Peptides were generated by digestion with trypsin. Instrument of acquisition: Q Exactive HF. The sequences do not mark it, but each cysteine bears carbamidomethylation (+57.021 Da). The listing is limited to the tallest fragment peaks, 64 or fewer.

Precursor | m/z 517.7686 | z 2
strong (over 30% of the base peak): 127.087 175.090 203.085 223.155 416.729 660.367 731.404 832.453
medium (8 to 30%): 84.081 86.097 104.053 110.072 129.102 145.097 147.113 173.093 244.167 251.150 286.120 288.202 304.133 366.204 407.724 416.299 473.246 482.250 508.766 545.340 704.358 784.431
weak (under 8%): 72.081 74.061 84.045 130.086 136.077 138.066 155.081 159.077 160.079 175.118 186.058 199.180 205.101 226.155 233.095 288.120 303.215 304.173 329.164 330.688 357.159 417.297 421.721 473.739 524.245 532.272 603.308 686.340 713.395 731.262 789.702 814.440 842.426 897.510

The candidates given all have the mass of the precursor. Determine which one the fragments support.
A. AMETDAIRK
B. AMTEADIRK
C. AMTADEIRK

Choose C, AMTADEIRK. Number of matched b and y ions: 8 for A, 10 for B and 13 for C.

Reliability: 99%
Matched peaks: a2 at 175.090; y7 at 832.453; b2 at 203.085; y7²⁺ at 416.729; y5 at 660.367; y6 at 731.404; y4 at 545.340; y8²⁺ at 482.250; int TA-CO at 145.097; y3 at 416.299; parent-H2O²⁺ at 508.766; b3 at 304.133; y1-H2O at 129.102; y7-H2O²⁺ at 407.724; y8-H2O²⁺ at 473.246; int TA at 173.093; Imm-M at 104.053; b3-H2O at 286.120; Imm-K-NH3 at 84.081; Imm-L/I at 86.097; y6²⁺ at 366.204; y1 at 147.113; b4-H2O at 357.159; y8-NH3²⁺ at 473.739; Imm-T at 74.061; int TA-H2O at 155.081; y5²⁺ at 330.688; y2 at 303.215; y7-H2O at 814.440; int MT at 233.095; y6-H2O at 713.395; y1-NH3 at 130.086; int TAD at 288.120; int MT-CO at 205.101; Imm-E-H2O at 84.045